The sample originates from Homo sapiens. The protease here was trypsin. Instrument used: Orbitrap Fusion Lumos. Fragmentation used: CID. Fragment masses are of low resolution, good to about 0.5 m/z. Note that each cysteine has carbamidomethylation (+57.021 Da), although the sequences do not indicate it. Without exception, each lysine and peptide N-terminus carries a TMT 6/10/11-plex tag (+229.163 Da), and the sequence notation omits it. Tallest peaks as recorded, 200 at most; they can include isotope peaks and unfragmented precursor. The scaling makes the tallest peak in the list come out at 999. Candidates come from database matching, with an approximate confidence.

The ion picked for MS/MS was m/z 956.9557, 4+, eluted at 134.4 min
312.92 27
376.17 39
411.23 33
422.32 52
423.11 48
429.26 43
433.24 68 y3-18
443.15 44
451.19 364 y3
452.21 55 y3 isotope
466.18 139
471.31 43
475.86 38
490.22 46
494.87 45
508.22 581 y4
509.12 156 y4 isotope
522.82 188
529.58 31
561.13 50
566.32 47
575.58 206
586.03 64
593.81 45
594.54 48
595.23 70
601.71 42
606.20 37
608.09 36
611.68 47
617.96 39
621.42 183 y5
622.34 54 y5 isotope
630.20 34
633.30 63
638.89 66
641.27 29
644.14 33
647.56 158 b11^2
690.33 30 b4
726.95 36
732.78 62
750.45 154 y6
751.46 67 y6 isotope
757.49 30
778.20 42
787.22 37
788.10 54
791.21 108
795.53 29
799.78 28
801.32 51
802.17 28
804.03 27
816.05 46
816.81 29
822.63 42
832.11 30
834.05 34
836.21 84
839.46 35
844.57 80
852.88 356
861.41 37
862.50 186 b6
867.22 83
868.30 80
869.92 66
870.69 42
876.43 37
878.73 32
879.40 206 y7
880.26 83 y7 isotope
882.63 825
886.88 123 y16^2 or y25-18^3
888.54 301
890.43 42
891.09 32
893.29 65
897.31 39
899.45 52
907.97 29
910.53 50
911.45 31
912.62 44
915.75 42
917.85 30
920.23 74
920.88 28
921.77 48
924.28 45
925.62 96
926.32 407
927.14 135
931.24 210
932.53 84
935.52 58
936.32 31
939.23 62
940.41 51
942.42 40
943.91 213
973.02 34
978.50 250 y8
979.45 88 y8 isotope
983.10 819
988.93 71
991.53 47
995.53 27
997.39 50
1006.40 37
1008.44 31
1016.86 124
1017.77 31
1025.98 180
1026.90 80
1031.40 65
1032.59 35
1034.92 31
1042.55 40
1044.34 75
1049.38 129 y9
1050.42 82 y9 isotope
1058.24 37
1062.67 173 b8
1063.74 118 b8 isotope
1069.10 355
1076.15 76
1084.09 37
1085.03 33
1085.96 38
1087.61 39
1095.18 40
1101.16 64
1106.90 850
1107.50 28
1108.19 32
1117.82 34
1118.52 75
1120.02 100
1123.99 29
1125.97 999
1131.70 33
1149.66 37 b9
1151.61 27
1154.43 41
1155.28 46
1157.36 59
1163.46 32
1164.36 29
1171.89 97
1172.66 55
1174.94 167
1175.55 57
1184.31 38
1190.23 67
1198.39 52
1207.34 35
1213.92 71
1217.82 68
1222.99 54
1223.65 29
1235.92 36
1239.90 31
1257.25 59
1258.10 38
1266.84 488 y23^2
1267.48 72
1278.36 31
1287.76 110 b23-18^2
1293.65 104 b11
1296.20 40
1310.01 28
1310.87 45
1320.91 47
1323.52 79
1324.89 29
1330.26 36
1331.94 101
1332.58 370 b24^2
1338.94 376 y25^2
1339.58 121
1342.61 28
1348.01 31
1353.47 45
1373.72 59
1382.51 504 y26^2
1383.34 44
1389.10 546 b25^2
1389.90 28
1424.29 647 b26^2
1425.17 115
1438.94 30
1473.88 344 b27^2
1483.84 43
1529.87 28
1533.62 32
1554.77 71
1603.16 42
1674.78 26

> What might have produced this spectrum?
TTEETASISGSPAESSCQVEHSSALAVEELGFER (prob. 99%)

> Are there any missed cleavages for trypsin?
Missed sites: 0.

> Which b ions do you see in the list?
b4, b6, b8, b9, b11, b24, b25, b26 and b27.

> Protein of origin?
Ubiquitin carboxyl-terminal hydrolase MINDY-3 (MINDY3, Q9H8M7), residues 115 to 148.

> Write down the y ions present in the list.
y3, y4, y5, y6, y7, y8, y9, y23, y25 and y26.